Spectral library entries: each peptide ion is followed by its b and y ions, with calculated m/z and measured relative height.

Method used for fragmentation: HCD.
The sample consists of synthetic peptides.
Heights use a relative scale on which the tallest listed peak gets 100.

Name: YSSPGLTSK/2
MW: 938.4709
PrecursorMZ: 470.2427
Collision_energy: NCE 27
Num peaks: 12
147.113 3 y1
234.145 5 y2
251.103 41 b2
301.679 34 y6++
335.193 14 y3
338.135 2 b3
345.195 23 y7++
448.277 7 y4
505.298 18 y5
602.351 96 y6
689.383 100 y7
776.415 62 y8

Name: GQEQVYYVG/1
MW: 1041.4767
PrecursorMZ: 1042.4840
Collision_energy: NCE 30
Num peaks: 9
175.108 5 y2
186.087 100 b2
315.130 83 b3
338.171 8 y3
443.188 64 b4
542.257 92 b5
705.320 42 b6
868.384 23 b7
967.452 5 b8

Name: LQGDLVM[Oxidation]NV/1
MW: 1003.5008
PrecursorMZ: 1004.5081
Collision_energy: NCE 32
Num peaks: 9
232.129 11 y2
242.150 34 b2
379.165 100 y3
414.198 74 b4
478.233 34 y4
527.282 24 b5
591.317 14 y5
626.351 26 b6
773.386 14 b7

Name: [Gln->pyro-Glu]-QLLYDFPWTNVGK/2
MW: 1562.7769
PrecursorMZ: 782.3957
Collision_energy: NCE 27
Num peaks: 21
147.113 2 y1
204.134 19 y2
225.123 1 b2
303.203 5 y3
338.207 39 b3
401.216 4 y7++
417.246 10 y4
474.751 8 y8++
501.271 18 b4
518.293 12 y5
613.796 5 y10++
616.298 35 b5
670.338 1 y11++
704.373 7 y6
763.366 5 b6
801.425 100 y7
948.494 34 y8
1046.498 2 b8
1063.521 38 y9
1226.584 9 y10
1360.657 3 b11

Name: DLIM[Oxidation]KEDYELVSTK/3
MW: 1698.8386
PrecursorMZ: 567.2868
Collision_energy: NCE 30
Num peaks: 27
147.113 18 y1
217.634 1 y4++
229.118 51 b2
248.160 14 y2
274.176 2 y5++
335.193 56 y3
342.202 9 b3
420.229 3 y7++
431.205 5 b7++
434.261 41 y4
489.238 4 b4
512.736 2 b8++
547.345 57 y5
577.258 3 b9++
606.311 26 y10++
617.333 2 b5
676.388 37 y6
679.829 85 y11++
736.371 100 y12++
746.375 4 b6
839.451 15 y7
861.402 22 b7
954.478 14 y8
1024.466 8 b8
1083.520 17 y9
1153.508 5 b9
1211.615 21 y10

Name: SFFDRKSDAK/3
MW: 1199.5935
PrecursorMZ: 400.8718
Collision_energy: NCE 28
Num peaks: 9
147.113 20 y1
218.150 42 y2
235.108 10 b2
352.706 9 y6++
410.220 10 y7++
420.209 4 y4
483.754 100 y8++
492.233 10 b8++
557.288 21 y9++

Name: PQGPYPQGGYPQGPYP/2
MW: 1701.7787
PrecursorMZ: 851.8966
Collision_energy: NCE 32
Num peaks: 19
116.071 45 y1
226.119 65 b2
279.134 14 y2
283.140 46 b3
376.187 14 y3
380.193 5 b4
433.208 27 y4
543.256 100 b5
640.309 7 b6
658.320 76 y6
768.367 27 b7
821.383 7 y7
825.389 13 b8
882.410 20 b9
1045.474 96 b10
1160.537 13 y11
1270.585 26 b12
1327.607 32 b13
1587.723 4 b15

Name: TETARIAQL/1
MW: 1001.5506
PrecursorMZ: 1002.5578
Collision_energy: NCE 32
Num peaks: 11
231.098 16 b2
332.145 16 b3
403.182 8 b4
559.283 49 b5
600.383 8 y5
671.420 13 y6
672.367 15 b6
743.405 18 b7
772.468 100 y7
871.463 45 b8
901.510 10 y8

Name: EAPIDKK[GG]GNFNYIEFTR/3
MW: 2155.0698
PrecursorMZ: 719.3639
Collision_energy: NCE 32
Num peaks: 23
175.119 15 y1
201.087 15 b2
276.167 8 y2
298.140 3 b3
414.716 2 y6++
423.235 35 y3
534.278 8 b9++
552.278 99 y4
665.362 100 y5
751.873 5 y11++
815.920 19 y12++
828.425 88 y6
873.434 38 y13++
929.976 16 y14++
942.468 49 y7
978.502 42 y15++
1014.021 2 y16++
1089.536 20 y8
1203.579 9 y9
1260.601 35 y10
1502.739 10 y11
1630.834 2 y12
1745.861 2 y13

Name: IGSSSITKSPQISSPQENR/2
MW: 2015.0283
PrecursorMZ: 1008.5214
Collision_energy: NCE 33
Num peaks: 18
175.119 8 y1
289.162 11 y2
432.209 7 b5
545.293 5 b6
643.316 17 y5
685.855 4 y12++
730.348 11 y6
774.436 9 b8
817.380 23 y7
861.468 19 b9
930.464 10 y8
951.979 4 y18++
1058.522 4 y9
1155.575 100 y10
1242.607 77 y11
1370.702 21 y12
1471.750 31 y13
1584.834 5 y14